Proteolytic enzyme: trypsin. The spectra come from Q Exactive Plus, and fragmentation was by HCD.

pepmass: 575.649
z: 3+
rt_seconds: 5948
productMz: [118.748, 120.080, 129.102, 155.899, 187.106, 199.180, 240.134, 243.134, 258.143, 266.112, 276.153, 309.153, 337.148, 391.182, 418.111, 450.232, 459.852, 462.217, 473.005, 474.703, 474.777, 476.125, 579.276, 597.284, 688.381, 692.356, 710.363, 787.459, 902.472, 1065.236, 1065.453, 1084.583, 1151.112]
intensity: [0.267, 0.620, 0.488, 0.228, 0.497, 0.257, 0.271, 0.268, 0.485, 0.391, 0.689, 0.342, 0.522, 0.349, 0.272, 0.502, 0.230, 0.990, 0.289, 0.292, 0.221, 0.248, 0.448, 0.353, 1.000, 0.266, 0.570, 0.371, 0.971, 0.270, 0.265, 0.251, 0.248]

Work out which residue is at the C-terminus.
Lysine (K)

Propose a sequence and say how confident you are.
- EGPALELLDVILADEK | very high

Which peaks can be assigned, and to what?
688.381 -> y6, 462.217 -> y4, 902.472 -> y8, 276.153 -> y2, 710.363 -> b7, 337.148 -> b4-H2O, 450.232 -> b5-H2O, 129.102 -> y1-H2O, 258.143 -> y2-H2O, 579.276 -> b6-H2O, 266.112 -> b3-H2O, 787.459 -> y7, 597.284 -> b6, 391.182 -> y3, 243.134 -> int. LE, 692.356 -> b7-H2O

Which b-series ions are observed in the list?
b6 and b7.

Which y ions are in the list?
y2, y3, y4, y6, y7 and y8.

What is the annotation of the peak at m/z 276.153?
m/z: 276.153 | Ion: y2 | Description: the last 2 residues (EK), charge 1+

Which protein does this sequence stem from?
Caffeoyl-CoA O-methyltransferase (AXG93_3114s1110, A0A176W836), residues 179 to 194.